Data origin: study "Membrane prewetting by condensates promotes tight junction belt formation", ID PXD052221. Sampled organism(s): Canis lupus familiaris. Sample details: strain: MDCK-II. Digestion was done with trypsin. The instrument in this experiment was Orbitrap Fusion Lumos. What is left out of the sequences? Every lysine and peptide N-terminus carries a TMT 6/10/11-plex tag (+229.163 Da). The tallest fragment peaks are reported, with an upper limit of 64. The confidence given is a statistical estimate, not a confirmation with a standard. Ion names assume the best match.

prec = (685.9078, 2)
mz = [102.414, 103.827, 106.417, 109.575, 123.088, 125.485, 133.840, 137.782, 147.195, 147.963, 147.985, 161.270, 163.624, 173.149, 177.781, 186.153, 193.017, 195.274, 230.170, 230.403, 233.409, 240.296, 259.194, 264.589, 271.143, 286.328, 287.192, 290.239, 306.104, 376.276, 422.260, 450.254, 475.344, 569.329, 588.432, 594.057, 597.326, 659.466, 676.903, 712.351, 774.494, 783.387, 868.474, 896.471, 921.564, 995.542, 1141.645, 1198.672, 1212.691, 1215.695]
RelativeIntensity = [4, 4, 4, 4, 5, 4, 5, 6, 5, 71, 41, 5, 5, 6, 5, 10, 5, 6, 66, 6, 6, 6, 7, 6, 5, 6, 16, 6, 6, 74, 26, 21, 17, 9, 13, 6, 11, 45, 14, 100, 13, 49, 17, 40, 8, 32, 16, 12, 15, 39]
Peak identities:
* 230.17 = tag ion
* 259.19 = a1
* 287.19 = b1
* 376.28 = y1
* 422.26 = a2
* 450.25 = b2
* 475.34 = y2
* 569.33 = a3
* 588.43 = y3
* 597.33 = b3
* 659.47 = y4
* 676.90 = precursor-H2O++
* 712.35 = b4
* 774.49 = y5
* 783.39 = b5
* 868.47 = a6
* 896.47 = b6
* 921.56 = y6
* 995.54 = b7
Ranked matches:
1. GYFDALVK: 0.99
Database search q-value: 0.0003; Protein match: BAR/IMD domain-containing adapter protein 2 (BAIAP2, A0A8P0TFW9); Location: 368-375; Organism: Canis lupus; Neutral mass: 1369.801 Da